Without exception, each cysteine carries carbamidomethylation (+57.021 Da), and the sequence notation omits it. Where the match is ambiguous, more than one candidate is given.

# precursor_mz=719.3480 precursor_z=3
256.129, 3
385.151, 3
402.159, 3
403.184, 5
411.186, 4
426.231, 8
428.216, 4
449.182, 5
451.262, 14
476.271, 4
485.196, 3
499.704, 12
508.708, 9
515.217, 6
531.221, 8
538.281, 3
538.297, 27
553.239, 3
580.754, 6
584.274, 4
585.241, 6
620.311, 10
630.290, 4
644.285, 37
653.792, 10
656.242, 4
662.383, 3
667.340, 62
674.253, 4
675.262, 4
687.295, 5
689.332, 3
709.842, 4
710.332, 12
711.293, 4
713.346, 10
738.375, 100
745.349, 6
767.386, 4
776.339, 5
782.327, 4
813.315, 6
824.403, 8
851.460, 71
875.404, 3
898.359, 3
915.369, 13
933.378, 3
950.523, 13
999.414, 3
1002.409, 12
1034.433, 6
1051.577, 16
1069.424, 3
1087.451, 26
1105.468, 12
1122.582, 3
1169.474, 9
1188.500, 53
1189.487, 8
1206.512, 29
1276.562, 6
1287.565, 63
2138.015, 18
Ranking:
* TN[+0.9840]DVAGDGTTTATVLAESIYR [0.90]
Mods: deamidation on N2
Formula: C90H146N24O37
Theoretical neutral mass: 2155.0281 Da
Matched intensity: 66%
Cleavages seen: 10 of 20
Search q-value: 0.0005
Protein: Chaperonin GroEL (groEL, B2UKV8)
Position in protein: 80-100
Stretches of unproven order: T1-D7, G8-T10, I19-R21
Assigned peaks:
256.129, 3 ?
385.151, 3 ?
402.159, 3 ?
403.184, 5 ?
411.186, 4 ?
426.231, 8 y7++
428.216, 4 ?
449.182, 5 ?
451.262, 14 y3
476.271, 4 ?
485.196, 3 ?
499.704, 12 ?
508.708, 9 ?
515.217, 6 ?
531.221, 8 ?
538.281, 3 ?
538.297, 27 y4
553.239, 3 ?
580.754, 6 ?
584.274, 4 ?
585.241, 6 ?
620.311, 10 ?
630.290, 4 ?
644.285, 37 ?
653.792, 10 ?
656.242, 4 b7-H2O
662.383, 3 ?
667.340, 62 y5
674.253, 4 b7
675.262, 4 ?
687.295, 5 ?
689.332, 3 ?
709.842, 4 ?
710.332, 12 ?
711.293, 4 ?
713.346, 10 parent-H2O+++
738.375, 100 y6
745.349, 6 ?
767.386, 4 ?
776.339, 5 ?
782.327, 4 ?
813.315, 6 ?
824.403, 8 ?
851.460, 71 y7
875.404, 3 ?
898.359, 3 ?
915.369, 13 b10-H2O
933.378, 3 b10
950.523, 13 y8
999.414, 3 ?
1002.409, 12 ?
1034.433, 6 b11
1051.577, 16 y9
1069.424, 3 ?
1087.451, 26 b12-H2O
1105.468, 12 b12
1122.582, 3 ?
1169.474, 9 ?
1188.500, 53 b13-H2O
1189.487, 8 b13-NH3
1206.512, 29 b13
1276.562, 6 ?
1287.565, 63 b14-H2O
2138.015, 18 ?

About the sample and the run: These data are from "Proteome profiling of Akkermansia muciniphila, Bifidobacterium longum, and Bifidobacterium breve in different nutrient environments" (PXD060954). The sample comes from Akkermansia muciniphila ATCC BAA-835. The sample: strain: ATCC BAA-835; treatment: monoculture; medium: BHI base medium; material: cell pellet; time: 24 h. Proteins were cut into peptides with trypsin. Spectrometer: timsTOF Pro.